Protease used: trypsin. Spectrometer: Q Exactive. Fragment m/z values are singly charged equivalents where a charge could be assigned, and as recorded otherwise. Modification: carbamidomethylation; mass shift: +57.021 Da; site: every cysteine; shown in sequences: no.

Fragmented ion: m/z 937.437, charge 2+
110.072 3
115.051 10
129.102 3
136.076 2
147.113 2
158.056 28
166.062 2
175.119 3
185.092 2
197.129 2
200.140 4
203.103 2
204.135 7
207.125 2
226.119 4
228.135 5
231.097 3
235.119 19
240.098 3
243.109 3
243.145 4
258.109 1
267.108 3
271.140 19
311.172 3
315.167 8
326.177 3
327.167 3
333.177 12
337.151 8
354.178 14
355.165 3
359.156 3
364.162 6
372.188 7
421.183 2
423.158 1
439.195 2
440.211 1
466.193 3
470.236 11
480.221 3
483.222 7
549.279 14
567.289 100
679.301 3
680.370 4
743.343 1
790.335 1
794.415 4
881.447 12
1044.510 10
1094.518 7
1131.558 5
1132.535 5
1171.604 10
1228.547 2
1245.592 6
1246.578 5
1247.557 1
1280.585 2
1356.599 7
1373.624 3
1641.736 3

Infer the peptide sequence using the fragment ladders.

With m/z 937.437 and charge 2+, the precursor has a neutral mass of 1872.859 Da.

Starting from water plus a proton (19.018), the y series reads from the C-terminus:
y1 147.113: +128.095 = K
y2 204.135: +57.022 = G
y3 333.177: +129.042 = E
y4 470.236: +137.059 = H
y5 567.289: +97.053 = P
y6 680.370: +113.081 = L/I
y7 794.415: +114.045 = N
y8 881.447: +87.032 = S
y9 1044.510: +163.063 = Y
y11 1245.592: +201.082 = a gap that could be N + S
Last y ion to MH+: 628.27 = a gap, left open

The b-ion series, read from the N-terminus, with a start of 1.007 (one proton):
b1 158.056: +157.049 = N with the terminal +43.01
b2 271.140: +113.084 = L/I
b3 372.188: +101.048 = T

From b 372.188, y 1245.592 and the neutral mass: 257.09 = a gap that could be C(+57.02) + P, or E + Q

Putting the steps together: [Carbamyl]-NLT{257.09}{201.082}YSNLPHEGK. This is not a full sequence. Mass does not tell L from I, so L stands for either.

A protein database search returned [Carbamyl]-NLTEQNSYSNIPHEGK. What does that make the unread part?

EQ weighs 257.101, for the gap of 257.09.
NS weighs 201.075, for the gap of 201.082.
Total: 1872.860 Da calculated, 1872.859 Da from the precursor.

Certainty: 90%
Ion assignments: 110.072 [imm. H]; 129.102 [y1-18]; 136.076 [imm. Y]; 147.113 [y1]; 158.056 [b1]; 200.140 [internal NI-28]; 203.103 [internal TE-28]; 204.135 [y2]; 207.125 [internal PH-28]; 228.135 [internal NI]; 231.097 [internal TE]; 235.119 [internal PH]; 240.098 [internal EQ-18]; 243.109 [internal QN]; 243.145 [a2]; 258.109 [internal EQ]; 267.108 [internal HE]; 271.140 [b2]; 315.167 [y3-18]; 333.177 [y3]; 354.178 [b3-18]; 355.165 [b3-17]; 359.156 [internal TEQ]; 364.162 [internal PHE]; 372.188 [b3]; 421.183 [internal PHEG]; 470.236 [y4]; 483.222 [b4-18]; 549.279 [y5-18]; 567.289 [y5]; 680.370 [y6]; 794.415 [y7]; 881.447 [y8]; 1044.510 [y9]; 1245.592 [y11]